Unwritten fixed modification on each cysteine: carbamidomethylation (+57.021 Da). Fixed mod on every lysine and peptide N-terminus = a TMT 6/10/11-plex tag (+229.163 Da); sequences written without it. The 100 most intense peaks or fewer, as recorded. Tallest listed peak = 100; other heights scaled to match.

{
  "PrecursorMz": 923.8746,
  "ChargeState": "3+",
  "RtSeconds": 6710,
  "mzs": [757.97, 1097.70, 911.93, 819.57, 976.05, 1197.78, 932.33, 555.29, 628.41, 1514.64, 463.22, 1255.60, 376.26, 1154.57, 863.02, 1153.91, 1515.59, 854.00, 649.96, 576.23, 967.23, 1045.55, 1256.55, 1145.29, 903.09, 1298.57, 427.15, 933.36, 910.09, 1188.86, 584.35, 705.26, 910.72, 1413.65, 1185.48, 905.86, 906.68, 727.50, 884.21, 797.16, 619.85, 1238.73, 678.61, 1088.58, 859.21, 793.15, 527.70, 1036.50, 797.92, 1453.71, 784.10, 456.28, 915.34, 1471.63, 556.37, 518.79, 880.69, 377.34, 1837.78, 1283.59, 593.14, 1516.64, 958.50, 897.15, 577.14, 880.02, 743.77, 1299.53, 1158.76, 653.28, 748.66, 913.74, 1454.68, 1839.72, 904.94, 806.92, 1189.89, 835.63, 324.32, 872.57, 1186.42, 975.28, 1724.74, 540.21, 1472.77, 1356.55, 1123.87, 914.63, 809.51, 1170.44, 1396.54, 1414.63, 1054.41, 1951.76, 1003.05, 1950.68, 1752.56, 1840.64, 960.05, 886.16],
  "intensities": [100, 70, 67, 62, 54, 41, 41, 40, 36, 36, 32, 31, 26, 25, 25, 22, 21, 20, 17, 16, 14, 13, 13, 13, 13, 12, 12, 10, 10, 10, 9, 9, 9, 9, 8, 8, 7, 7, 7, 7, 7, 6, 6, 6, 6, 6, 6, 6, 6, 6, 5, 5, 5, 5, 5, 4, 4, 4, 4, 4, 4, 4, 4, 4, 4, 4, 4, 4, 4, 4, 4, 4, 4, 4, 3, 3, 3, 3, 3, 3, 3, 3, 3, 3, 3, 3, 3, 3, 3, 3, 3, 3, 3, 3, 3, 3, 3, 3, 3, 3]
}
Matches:
1. ILVPSLDSMLDTPLIINELSK, probability 0.99
PTMs: only the fixed ones; Molecular formula: C120[13C]8H219N25[15N]2O37S; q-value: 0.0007
Peak assignments: 757.97 is b12++, 1097.70 is b18++, 819.57 is y5, 976.05 is b16++, 1197.78 is b20++, 932.33 is y6, 555.29 is b3, 628.41 is y9++, 1514.64 is b12, 463.22 is y2, 1255.60 is y9, 376.26 is y1, 1154.57 is b19++, 863.02 is b14++, 1515.59 is b12 isotope, 854.00 is b14-H2O++, 649.96 is b10++, 576.23 is y3, 967.23 is b16-H2O++ or b7, 1045.55 is y7, 1256.55 is y9 isotope, 1145.29 is b19-H2O++, 1298.57 is b10, 933.36 is y6 isotope, 1188.86 is b20-H2O++, 705.26 is y4, 910.72 is b15-H2O++, 1413.65 is b11, 1185.48 is b9, 1238.73 is y9-NH3, 793.15 is y12++, 1036.50 is b8-H2O, 456.28 is b2, 1471.63 is y11, 556.37 is b3 isotope, 377.34 is y1 isotope, 1837.78 is b15, 577.14 is y3 isotope, 1299.53 is b10 isotope, 1158.76 is y8, 1186.42 is b9 isotope, 1724.74 is b14, 1472.77 is y11 isotope, 1414.63 is b11 isotope, 1054.41 is b8

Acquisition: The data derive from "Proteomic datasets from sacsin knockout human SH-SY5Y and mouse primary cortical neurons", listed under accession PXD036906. In terms of species, the sample is from Mus musculus. Protease used: trypsin. Fragmentation by CID. Fragment tolerance: 0.5 m/z.